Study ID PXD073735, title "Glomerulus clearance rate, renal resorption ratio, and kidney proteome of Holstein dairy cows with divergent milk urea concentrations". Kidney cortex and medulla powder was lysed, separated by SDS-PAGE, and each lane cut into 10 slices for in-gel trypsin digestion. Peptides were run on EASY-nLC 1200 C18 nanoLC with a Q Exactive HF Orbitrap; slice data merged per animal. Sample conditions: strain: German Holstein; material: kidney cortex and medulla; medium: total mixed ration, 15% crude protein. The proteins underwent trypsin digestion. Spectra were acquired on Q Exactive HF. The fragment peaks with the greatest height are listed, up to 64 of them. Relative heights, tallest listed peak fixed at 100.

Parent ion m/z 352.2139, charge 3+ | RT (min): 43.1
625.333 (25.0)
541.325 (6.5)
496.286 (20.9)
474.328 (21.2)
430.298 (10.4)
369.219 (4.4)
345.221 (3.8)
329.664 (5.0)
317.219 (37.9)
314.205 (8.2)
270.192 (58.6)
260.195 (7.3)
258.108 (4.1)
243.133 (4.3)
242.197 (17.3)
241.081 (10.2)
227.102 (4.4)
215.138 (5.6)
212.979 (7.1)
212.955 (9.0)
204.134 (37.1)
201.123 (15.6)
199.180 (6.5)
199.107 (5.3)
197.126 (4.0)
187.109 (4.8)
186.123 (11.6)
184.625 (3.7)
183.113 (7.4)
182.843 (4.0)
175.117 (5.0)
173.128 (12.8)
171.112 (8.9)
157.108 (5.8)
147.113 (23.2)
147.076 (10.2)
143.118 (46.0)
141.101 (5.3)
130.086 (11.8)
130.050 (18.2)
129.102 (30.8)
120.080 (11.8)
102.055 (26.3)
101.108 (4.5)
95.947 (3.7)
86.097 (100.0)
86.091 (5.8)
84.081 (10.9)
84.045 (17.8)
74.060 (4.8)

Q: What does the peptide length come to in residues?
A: Number of residues: 9.

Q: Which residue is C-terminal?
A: Lysine, K.

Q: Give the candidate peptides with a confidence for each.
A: {"RIPEEILGK": "near certain, 99%"}

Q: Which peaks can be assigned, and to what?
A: y1+ = 147.11 | y1++ = 74.06 | y2+ = 204.13 | y3+ = 317.22 | y4+ = 430.30 | b2+ = 270.19 | b4+ = 496.29 | b5+ = 625.33 | y1-H2O+ = 129.10 | y1-NH3+ = 130.09 | y2-H2O+ = 186.12 | y2-NH3+ = 187.11 | y5-H2O+ = 541.33 | a2+ = 242.20 | LG-CO internal = 143.12 | LG internal = 171.11 | PE-CO internal = 199.11 | EI-CO internal = 215.14 | PE internal = 227.10 | EI internal = 243.13 | Imm-E-H2O = 84.05 | Imm-K-NH3 = 84.08 | Imm-L/I = 86.10 | Imm-K = 101.11 | Imm-E = 102.06

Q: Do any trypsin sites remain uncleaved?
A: 1 missed, following R1.

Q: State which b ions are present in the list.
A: b2, b4 and b5.

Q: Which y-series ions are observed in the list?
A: y1, y2, y3 and y4.